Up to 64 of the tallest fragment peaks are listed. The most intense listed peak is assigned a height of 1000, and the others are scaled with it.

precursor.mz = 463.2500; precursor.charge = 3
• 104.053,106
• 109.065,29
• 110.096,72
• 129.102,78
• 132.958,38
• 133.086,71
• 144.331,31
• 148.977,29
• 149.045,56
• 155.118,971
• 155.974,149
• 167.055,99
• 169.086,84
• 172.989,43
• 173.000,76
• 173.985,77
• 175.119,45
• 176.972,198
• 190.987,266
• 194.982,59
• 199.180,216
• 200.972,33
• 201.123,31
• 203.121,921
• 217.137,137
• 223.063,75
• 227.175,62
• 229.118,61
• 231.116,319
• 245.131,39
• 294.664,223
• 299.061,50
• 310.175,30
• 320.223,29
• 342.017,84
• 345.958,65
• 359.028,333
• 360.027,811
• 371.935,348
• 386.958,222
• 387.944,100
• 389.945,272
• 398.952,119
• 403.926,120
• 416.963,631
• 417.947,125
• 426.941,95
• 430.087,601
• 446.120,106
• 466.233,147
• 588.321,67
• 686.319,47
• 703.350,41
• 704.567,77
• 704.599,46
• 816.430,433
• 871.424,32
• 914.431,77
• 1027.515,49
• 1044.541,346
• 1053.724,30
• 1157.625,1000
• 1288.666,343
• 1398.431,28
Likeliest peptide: VMIIDLDAERGR 99%
Formula: C58H102N18O19S
Precursor mass error: -0.5 ppm
Explained intensity: 36%
Taxon: Synechocystis sp.
Residues whose order the peaks leave open: A8-G11
Labelled peaks: 175.12 (y1) | 588.32 (y5) | 294.66 (y5 2+) | 703.35 (y6) | 816.43 (y7) | 466.23 (y8 2+) | 1044.54 (y9) | 1157.63 (y10) | 1288.67 (y11) | 231.12 (b2) | 686.32 (y6-NH3) | 914.43 (y8-NH3) | 1027.52 (y9-NH3) | 203.12 (a2) | 104.05 (immonium M)

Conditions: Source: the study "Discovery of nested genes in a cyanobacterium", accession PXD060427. Derived from Synechocystis sp. PCC 6803. High-density culture, rhamnose induction 24 h, bead lysis, DDM solubilisation, anti-FLAG M2 co-IP, FLAG peptide elution; Lys-C/trypsin digestion, StageTip cleanup; EASY-nLC 1200 C18 36 min gradient, Q Exactive HF DDA top7 HCD. The sample was digested using trypsin. MS used: Q Exactive HF. Charge deconvolution was applied to those fragments whose charge was readable.